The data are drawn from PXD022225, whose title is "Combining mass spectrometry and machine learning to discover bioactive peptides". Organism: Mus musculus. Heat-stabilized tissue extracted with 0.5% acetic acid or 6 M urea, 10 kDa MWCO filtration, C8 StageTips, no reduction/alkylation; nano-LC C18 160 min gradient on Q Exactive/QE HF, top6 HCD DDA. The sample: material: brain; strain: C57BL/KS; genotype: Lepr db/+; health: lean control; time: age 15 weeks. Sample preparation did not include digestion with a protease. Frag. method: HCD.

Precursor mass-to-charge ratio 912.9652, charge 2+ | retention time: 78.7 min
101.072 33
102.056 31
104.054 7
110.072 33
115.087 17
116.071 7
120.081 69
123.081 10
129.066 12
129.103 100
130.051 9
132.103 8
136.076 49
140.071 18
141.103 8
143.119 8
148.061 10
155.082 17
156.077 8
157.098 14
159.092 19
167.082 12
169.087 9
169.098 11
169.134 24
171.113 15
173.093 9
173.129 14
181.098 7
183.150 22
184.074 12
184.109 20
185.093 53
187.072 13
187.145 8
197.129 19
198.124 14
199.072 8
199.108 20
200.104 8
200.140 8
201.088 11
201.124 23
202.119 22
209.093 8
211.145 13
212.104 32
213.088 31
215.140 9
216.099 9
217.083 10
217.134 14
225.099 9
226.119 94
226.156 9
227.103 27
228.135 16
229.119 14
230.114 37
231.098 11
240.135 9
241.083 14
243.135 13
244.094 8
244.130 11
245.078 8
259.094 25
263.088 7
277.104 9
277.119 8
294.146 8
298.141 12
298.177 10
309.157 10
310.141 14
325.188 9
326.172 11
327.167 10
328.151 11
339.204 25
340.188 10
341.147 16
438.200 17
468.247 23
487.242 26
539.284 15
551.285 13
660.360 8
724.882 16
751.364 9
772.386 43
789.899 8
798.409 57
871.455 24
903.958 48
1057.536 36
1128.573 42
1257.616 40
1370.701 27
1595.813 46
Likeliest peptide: QTPQLEAWVREPLEE [confident]
Molecular formula: C81H125N21O27
Bonds covered: 11 of 14
Observed mass: 1823.916 Da
Order not fixed by the main ion series: Q1-T2, R10-E11, P12-L13
Peaks accounted for:
ion	m/z
y1+	148.06
y2+	277.10
y4+	487.24
y6+	772.39
y7+	871.46
y8+	1057.54
y9+	1128.57
y10+	1257.62
y11+	1370.70
y13+	1595.81
y13++	798.41
b2+	230.11
b3+	327.17
y1-H2O+	130.05
y2-H2O+	259.09
y13-NH3++	789.90
b2-H2O+	212.10
b2-NH3+	213.09
b3-H2O+	309.16
b3-NH3+	310.14
b4-NH3+	438.20
b5-NH3+	551.29
b7-NH3+	751.36
a1+	101.07
a2+	202.12
precursor-H2O++	903.96
PQL internal	339.20
EPL internal	340.19
PQLE internal	468.25
PQLEA internal	539.28
immonium E	102.06
immonium W	159.09